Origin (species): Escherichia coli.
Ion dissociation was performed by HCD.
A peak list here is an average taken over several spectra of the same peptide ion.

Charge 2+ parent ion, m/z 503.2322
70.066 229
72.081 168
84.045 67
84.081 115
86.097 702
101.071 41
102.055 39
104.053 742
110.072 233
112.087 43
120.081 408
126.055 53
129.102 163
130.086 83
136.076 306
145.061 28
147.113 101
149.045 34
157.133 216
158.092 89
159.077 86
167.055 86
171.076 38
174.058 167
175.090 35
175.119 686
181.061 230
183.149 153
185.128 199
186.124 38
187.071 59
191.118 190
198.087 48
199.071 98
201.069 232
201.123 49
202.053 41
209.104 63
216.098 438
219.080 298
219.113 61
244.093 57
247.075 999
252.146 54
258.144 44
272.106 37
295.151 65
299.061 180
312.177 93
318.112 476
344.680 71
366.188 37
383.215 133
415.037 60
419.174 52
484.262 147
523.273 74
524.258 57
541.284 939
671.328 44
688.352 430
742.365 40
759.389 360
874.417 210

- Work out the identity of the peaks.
  y1 +R = 175.119 | y2 +H = 312.177 | y3 +A = 383.215 | y4 +T = 484.262 | y5 +G = 541.284 | y6 +F = 688.352 | y6^2 = 344.680 | y7 +A = 759.389 | y8 +D = 874.417 | b2 +MD = 247.075 | b3 +A = 318.112 | y1-NH3 = 158.092 | y2-NH3 = 295.151 | y3-NH3 = 366.188 | y5-H2O = 523.273 | y5-NH3 = 524.258 | y6-NH3 = 671.328 | y7-NH3 = 742.365 | a2 = 219.080 | internal GT = 159.077 | internal DA = 187.071 | internal AF-CO = 191.118 | internal AH = 209.104 | internal AF = 219.113 | imm(M) = 104.053 | imm(H) = 110.072 | imm(R-NH3) = 112.087 | imm(F) = 120.081

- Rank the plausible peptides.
  MDAFGTAHR (99%)

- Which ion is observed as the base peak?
  The ion b2 gives the peak at m/z 247.075; it corresponds to the first 2 residues (MD), charge 1+.

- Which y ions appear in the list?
  y1, y2, y3, y4, y5, y6, y7 and y8.